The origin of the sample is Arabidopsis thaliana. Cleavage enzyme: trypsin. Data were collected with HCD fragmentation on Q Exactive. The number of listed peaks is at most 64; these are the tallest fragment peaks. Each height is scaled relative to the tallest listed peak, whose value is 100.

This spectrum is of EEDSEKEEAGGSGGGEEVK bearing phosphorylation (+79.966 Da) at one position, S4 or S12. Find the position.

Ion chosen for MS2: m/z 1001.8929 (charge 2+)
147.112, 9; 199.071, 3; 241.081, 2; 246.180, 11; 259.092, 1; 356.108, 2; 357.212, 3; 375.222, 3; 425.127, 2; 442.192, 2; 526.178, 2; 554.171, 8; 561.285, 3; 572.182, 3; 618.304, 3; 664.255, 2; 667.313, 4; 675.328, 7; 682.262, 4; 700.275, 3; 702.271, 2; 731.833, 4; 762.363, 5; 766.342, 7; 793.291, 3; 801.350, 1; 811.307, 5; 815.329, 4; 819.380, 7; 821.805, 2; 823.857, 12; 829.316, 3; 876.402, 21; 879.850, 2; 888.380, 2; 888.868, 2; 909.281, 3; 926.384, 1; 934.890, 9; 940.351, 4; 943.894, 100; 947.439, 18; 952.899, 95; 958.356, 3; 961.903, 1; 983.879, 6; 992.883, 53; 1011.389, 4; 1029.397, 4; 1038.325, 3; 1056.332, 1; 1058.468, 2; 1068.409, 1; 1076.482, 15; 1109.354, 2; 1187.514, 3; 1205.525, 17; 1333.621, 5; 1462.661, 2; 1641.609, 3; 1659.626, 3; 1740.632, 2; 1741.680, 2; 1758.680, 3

The modification is on S4: EEDS[Phospho]EKEEAGGSGGGEEVK. Putting the modification on S4 matches y10 at 876.402, y11 at 947.439 and y13 at 1205.525; putting it on S12 does not.

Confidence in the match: very strong, 99%
Assignments: 147.112 is y1; 241.081 is b2-H2O; 246.180 is y2; 259.092 is b2; 356.108 is b3-H2O; 357.212 is y3-H2O; 375.222 is y3; 561.285 is y5; 572.182 is b5-H3PO4; 618.304 is y6; 667.313 is y14^2+; 675.328 is y7; 700.275 is b6-H3PO4; 731.833 is y15^2+; 762.363 is y8; 766.342 is y16-H3PO4^2+; 815.329 is y16^2+; 819.380 is y9; 823.857 is y17-H3PO4^2+; 829.316 is b7-H3PO4; 876.402 is y10; 879.850 is b18-H3PO4^2+; 888.380 is y18-H3PO4^2+; 909.281 is b7-H2O; 947.439 is y11; 952.899 is precursor-H3PO4^2+; 958.356 is b8-H3PO4; 992.883 is precursor-H2O^2+; 1029.397 is b9-H3PO4; 1038.325 is b8-H2O; 1056.332 is b8; 1058.468 is y12-H2O; 1076.482 is y12; 1109.354 is b9-H2O; 1187.514 is y13-H2O; 1205.525 is y13; 1333.621 is y14; 1462.661 is y15; 1659.626 is b17-H3PO4; 1758.680 is b18-H3PO4